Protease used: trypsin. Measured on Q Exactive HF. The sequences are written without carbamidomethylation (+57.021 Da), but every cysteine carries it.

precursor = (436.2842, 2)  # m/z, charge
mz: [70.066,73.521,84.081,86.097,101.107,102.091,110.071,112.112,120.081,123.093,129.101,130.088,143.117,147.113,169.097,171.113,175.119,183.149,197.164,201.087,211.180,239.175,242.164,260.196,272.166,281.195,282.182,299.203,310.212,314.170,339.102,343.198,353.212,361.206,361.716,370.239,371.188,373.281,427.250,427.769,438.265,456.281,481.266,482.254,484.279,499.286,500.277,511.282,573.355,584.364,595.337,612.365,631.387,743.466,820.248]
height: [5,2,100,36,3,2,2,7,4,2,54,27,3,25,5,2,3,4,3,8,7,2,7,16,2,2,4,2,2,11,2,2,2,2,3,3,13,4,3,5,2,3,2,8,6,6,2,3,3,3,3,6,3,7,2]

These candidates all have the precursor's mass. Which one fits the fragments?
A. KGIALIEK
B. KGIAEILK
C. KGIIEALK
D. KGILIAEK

Candidate B. Matches (b and y ions) = 6 for A, 9 for B, 6 for C and 4 for D.

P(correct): 98%
Peak annotations:
84.08,K-NH3 immonium
86.10,L/I immonium
101.11,a1
129.10,y1-H2O
130.09,y1-NH3
147.11,y1
169.10,b2-NH3
260.20,y2
281.20,b3-H2O
282.18,b3-NH3
299.20,b3
314.17,internal IAE
353.21,b4-NH3
370.24,b4
371.19,internal GIAE
373.28,y3
427.77,parent-NH3(2+)
482.25,b5-NH3
499.29,b5
573.36,y5
595.34,b6-NH3
612.37,b6
743.47,y7